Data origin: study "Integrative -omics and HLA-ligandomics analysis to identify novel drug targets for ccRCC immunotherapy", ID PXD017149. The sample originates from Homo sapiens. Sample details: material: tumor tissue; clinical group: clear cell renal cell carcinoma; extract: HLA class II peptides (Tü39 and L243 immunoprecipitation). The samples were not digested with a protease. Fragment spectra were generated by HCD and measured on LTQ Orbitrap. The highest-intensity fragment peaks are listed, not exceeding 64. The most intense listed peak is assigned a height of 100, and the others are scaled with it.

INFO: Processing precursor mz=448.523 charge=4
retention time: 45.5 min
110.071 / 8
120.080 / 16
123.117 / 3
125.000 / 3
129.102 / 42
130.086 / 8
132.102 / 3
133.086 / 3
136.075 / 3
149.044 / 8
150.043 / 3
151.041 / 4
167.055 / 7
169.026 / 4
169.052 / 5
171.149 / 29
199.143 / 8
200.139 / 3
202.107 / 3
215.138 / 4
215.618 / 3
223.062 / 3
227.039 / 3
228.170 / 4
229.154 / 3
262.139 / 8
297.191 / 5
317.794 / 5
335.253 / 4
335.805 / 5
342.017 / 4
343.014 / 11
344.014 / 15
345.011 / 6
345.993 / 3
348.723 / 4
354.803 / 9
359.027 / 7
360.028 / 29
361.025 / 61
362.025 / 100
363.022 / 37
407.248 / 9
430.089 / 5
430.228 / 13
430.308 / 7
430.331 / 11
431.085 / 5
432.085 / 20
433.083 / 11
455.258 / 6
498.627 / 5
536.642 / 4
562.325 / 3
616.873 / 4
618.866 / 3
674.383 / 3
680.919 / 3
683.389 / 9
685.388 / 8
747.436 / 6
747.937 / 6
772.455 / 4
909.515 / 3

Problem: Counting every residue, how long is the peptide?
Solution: 16 residues.

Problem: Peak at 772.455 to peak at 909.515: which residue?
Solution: For a gap of 137.060, the match is histidine (H), with residue mass 137.059.

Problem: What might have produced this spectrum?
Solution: VVVKEITIHTKLPAKD (0.99)

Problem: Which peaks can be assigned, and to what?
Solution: y2 262.14, y4 430.23, y4 2+ 215.62, y7 772.46, y8 909.52, y8 2+ 455.26, y10 2+ 562.33, y11 2+ 618.87, y12 2+ 683.39, y13 2+ 747.44, y13 3+ 498.63, b2 199.14, y12-H2O 2+ 674.38, a2 171.15, immonium H 110.07, y13 2+ isotope 747.94

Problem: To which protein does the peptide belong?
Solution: Podocalyxin (PODXL, O00592), residues 408 to 423.

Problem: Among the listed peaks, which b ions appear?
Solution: b2.

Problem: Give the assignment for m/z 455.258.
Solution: m/z 455.258 is y8 2+: the last 8 residues (HTKLPAKD), charge 2+.